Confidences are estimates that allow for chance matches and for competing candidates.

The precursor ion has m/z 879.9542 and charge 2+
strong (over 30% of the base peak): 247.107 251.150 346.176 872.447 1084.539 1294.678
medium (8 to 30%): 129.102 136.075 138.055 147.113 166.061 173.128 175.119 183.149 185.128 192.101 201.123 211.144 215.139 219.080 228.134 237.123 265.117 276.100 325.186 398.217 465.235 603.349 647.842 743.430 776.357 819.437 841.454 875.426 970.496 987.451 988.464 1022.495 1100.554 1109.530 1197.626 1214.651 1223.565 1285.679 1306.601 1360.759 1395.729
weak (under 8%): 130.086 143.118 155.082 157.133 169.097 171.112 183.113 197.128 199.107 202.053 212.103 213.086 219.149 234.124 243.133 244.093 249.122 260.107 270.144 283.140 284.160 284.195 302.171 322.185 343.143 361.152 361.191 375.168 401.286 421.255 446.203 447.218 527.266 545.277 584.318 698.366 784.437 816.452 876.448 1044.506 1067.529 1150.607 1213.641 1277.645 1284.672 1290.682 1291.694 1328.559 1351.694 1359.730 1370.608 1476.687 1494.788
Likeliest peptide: YTVTPLNEGSLYVFR (confident, 99%)
Calculated monoisotopic mass: 1757.8988 Da
Precursor mass error: -2.8 ppm
Bond coverage: 12 of 14
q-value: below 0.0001
Protein's organism: Danio rerio
Neutral mass: 1757.894 Da
Order not shown by the fragments: Y1-T2, S10-L11
Peak identities: {"y1": 175.119, "y2": 322.185, "y3": 421.255, "y4": 584.318, "y6": 784.437, "y7": 841.454, "y8": 970.496, "y9": 1084.539, "y10": 1197.626, "y11": 1294.678, "y11(2+)": 647.842, "y12": 1395.729, "y12(2+)": 698.366, "y13": 1494.788, "b2": 265.117, "b4": 465.235, "y11-NH3": 1277.645, "b2-H2O": 247.107, "b3-H2O": 346.176, "b4-H2O": 447.218, "b10-H2O": 1044.506, "a2": 237.123, "internal TVT-H2O": 284.160, "internal TVT": 302.171, "internal PLN": 325.186, "immonium Y": 136.075}

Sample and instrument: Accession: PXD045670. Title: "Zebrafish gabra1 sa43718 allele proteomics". Origin (species): Danio rerio. Sample conditions: material: whole brain homogenate. Proteins were proteolysed with trypsin. Data acquired on Q Exactive.